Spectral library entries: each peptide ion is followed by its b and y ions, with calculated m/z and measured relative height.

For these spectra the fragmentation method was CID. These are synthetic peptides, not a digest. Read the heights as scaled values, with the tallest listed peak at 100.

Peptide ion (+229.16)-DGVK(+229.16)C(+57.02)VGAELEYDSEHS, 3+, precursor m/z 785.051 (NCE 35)
230.095 3.0 (y4²⁺)
243.109 4.0 (y2)
345.197 13.0 (b1)
372.151 1.0 (y3)
402.219 1.0 (b2)
429.776 3.0 (b4²⁺)
459.183 8.0 (y4)
490.204 1.0 (y8²⁺)
501.287 2.0 (b3)
509.791 4.0 (b5²⁺)
554.725 2.0 (y9²⁺)
559.326 12.0 (b6²⁺)
574.210 4.0 (y5)
587.836 6.0 (b7²⁺)
590.244 2.0 (y10²⁺)
618.754 2.0 (y11²⁺)
623.355 11.0 (b8²⁺)
668.289 2.0 (y12²⁺)
687.876 40.0 (b9²⁺)
737.274 8.0 (y6)
744.418 31.0 (b10²⁺)
748.304 7.0 (y13²⁺)
808.940 51.0 (b11²⁺)
858.545 4.0 (b4)
866.316 3.0 (y7)
890.471 17.0 (b12²⁺)
926.933 2.0 (y14²⁺)
947.985 90.0 (b13²⁺)
976.467 2.0 (y15²⁺)
979.400 8.0 (y8)
991.501 21.0 (b14²⁺)
1004.978 7.0 (y16²⁺)
1018.576 2.0 (b5)
1056.022 100.0 (b15²⁺)
1108.443 2.0 (y9)
1117.644 2.0 (b6)
1179.480 1.0 (y10)
1236.501 3.0 (y11)
1245.703 1.0 (b8)

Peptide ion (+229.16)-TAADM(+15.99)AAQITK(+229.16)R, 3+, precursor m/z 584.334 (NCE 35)
473.292 11.1 (b3)
508.824 11.1 (y7²⁺)
588.319 100.0 (b4)
710.893 22.2 (y11²⁺)
788.942 33.3 (b11²⁺)

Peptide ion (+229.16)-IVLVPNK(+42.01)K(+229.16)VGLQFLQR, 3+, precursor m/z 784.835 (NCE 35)
343.254 22.0 (b1)
416.262 2.0 (y3)
442.323 22.0 (b2)
480.785 1.0 (y8²⁺)
555.407 37.0 (b3)
563.330 3.0 (y4)
654.475 45.0 (b4)
659.414 6.0 (y9²⁺)
691.389 8.0 (y5)
696.971 27.0 (b8²⁺)
744.467 13.0 (y10²⁺)
746.505 24.0 (b9²⁺)
751.528 4.0 (b5)
775.016 11.0 (b10²⁺)
801.488 2.0 (y11²⁺)
804.473 3.0 (y6)
831.558 1.0 (b11²⁺)
850.014 100.0 (y12²⁺)
861.494 22.0 (y7)
865.571 1.0 (b6)
895.587 16.0 (b12²⁺)
899.549 24.0 (y13²⁺)
956.091 19.0 (y14²⁺)
960.562 11.0 (y8)
969.121 9.0 (b13²⁺)
1005.625 58.0 (y15²⁺)
1025.663 16.0 (b14²⁺)
1035.676 1.0 (b7)
1089.693 15.0 (b15²⁺)
1317.820 2.0 (y9)
1699.022 10.0 (y12)

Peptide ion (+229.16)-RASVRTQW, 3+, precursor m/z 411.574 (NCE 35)
193.639 50.0 (b1²⁺)
205.097 50.0 (y1)
229.158 25.0 (b2²⁺)
386.271 50.0 (b1)
388.706 25.0 (y6²⁺)
400.259 100.0 (b5²⁺)
450.782 100.0 (b6²⁺)
514.812 50.0 (b7²⁺)